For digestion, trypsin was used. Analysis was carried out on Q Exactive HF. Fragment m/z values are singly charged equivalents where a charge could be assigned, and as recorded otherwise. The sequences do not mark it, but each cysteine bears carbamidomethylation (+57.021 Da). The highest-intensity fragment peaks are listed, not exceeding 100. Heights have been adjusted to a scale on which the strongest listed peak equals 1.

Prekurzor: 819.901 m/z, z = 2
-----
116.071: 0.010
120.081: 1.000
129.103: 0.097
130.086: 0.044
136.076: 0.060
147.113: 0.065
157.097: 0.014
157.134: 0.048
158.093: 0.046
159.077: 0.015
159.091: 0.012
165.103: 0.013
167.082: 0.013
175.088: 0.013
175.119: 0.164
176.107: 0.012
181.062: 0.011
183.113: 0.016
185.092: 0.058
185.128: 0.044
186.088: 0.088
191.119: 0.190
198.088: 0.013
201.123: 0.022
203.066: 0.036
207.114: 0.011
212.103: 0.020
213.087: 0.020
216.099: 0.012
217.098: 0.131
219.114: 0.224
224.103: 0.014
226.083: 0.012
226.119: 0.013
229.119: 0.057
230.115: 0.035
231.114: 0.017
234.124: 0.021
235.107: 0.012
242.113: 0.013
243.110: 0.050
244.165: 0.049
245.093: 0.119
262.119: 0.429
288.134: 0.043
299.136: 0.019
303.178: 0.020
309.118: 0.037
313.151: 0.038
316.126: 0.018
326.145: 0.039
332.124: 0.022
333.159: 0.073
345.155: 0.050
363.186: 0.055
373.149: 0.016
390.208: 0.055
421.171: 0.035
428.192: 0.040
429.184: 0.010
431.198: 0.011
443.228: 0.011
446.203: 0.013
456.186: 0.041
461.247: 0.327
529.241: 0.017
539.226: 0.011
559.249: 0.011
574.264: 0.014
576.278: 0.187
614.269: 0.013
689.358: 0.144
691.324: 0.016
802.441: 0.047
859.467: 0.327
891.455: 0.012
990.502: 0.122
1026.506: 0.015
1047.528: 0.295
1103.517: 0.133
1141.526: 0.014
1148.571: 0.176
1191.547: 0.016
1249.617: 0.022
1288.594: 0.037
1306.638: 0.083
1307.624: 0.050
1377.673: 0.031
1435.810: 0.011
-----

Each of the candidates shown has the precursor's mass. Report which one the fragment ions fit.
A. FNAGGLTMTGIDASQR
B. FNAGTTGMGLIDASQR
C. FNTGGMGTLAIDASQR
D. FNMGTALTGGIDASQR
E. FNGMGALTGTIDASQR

The answer is B, FNAGTTGMGLIDASQR. b and y ions matched in the spectrum: 11 for A, 16 for B, 8 for C, 8 for D and 9 for E.

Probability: 99%
Fragment matches: 175.119 (y1); 303.178 (y2); 390.208 (y3); 461.247 (y4); 576.278 (y5); 689.358 (y6); 802.441 (y7); 859.467 (y8); 990.502 (y9); 1047.528 (y10); 1148.571 (y11); 1249.617 (y12); 1306.638 (y13); 1377.673 (y14); 262.119 (b2); 333.159 (b3); 158.093 (y1-NH3); 559.249 (y5-NH3); 245.093 (b2-NH3); 316.126 (b3-NH3); 373.149 (b4-NH3); 574.264 (b6-H2O); 234.124 (a2); 159.077 (int(GT)); 186.088 (int(NA)); 198.088 (int(SQ-H2O)); 201.123 (int(ID-CO)); 212.103 (int(AGT-H2O)); 216.099 (int(SQ)); 229.119 (int(ID)); 230.115 (int(AGT)); 243.110 (int(NAG)); 120.081 (immonium F)